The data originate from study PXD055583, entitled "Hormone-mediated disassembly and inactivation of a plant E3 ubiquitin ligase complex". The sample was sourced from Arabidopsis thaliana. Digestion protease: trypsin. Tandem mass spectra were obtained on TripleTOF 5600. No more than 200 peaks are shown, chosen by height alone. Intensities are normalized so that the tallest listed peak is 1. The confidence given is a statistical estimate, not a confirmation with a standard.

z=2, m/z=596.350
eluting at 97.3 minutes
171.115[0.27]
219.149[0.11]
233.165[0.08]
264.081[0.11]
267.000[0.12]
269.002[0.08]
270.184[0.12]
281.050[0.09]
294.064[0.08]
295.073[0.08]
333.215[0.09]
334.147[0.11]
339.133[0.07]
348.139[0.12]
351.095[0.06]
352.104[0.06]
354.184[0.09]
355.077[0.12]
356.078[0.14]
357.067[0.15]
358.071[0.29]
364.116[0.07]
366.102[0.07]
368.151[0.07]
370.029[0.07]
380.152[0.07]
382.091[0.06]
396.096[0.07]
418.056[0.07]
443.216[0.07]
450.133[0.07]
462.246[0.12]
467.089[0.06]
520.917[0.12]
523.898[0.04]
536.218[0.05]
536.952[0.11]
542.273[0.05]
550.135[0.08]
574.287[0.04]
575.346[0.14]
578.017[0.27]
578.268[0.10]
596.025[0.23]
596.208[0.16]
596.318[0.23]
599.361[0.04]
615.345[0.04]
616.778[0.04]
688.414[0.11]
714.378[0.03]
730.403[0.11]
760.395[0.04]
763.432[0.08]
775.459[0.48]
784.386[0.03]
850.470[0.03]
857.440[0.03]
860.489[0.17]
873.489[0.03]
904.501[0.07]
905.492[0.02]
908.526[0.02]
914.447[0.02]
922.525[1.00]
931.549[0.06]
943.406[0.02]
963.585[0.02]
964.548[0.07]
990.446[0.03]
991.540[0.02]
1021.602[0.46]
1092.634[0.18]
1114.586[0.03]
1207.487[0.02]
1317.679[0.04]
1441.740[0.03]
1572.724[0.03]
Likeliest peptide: VAVFSLIESVK
Conf.: confident
Modified residues: none; Chemical formula: C56H94N12O16; Share of listed intensity explained: 36%; Backbone bonds with an ion: 7 of 10; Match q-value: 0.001; Residues whose order the peaks leave open: I7-E8, S9-K11
Peak annotations:
- 922.525: y8
- 775.459: y7
- 1021.602: y9
- 171.115: b2
- 1092.634: y10
- 575.346: y5
- 270.184: b3
- 688.414: y6
- 333.215: y3
- 904.501: y8-H2O
- 599.361: b6-H2O
- 905.492: y8-NH3